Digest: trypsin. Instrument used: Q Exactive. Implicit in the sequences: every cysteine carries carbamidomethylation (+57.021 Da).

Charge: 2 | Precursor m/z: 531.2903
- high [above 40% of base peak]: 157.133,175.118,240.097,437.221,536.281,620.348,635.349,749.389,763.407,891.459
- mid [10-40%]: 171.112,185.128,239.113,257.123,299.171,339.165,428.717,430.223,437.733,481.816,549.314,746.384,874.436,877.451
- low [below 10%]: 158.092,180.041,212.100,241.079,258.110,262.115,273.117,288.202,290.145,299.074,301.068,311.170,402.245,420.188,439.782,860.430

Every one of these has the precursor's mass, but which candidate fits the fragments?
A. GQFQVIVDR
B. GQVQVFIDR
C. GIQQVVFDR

Candidate C.

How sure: very strong, 99%
Annotated peaks:
- y1, 175.118
- y2, 290.145
- y4, 536.281
- y5, 635.349
- y6, 763.407
- y7, 891.459
- b2, 171.112
- b3, 299.171
- y1-17, 158.092
- y2-17, 273.117
- y3-17, 420.188
- y6-17, 746.384
- y7-17, 874.436
- internal-QQ, 257.123